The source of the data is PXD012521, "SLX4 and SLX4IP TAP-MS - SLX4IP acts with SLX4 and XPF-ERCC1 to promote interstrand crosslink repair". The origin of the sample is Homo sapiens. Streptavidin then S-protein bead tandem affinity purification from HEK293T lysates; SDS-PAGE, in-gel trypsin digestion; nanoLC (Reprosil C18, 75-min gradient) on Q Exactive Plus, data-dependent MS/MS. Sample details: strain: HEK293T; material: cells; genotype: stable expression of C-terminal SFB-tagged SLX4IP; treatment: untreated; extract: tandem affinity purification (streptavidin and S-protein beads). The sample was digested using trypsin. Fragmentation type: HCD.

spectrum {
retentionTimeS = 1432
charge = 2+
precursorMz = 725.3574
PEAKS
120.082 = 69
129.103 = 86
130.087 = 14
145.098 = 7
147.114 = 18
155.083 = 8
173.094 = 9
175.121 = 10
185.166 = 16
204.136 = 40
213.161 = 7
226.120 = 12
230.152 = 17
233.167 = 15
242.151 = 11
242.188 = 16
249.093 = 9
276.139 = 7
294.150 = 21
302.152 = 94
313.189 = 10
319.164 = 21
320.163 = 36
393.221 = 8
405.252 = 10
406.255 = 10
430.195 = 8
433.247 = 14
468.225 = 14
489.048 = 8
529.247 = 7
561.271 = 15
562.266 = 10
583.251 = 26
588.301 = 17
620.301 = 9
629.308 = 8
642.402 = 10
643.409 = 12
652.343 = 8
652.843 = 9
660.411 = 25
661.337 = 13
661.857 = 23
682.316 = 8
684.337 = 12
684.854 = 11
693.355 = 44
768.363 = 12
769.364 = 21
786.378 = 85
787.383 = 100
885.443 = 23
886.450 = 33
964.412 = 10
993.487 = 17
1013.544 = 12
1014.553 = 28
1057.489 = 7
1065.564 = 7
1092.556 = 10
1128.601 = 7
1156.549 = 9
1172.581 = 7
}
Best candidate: M[Oxidation]TDFDRFKVM[Oxidation]K
Probability correct: 90%
Theoretical neutral mass: 1448.6792 Da; Backbone bonds with an ion: 4 of 10; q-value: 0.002; Protein: Large ribosomal subunit protein eL14 (RPL14, P50914); Organism: Homo sapiens; Observed mass: 1448.700 Da
Interpreted peaks: 147.114 y(1), 294.150 y(2), 393.221 y(3), 249.093 b(2), 1057.489 b(8), 529.247 b(8) 2+, 1156.549 b(9), 129.103 y(1)-H2O, 130.087 y(1)-NH3, 230.152 y(2)-CH4SO, 276.139 y(2)-H2O, 993.487 b(8)-CH4SO, 1092.556 b(9)-CH4SO, 693.355 precursor-CH4SO 2+, 120.082 imm. F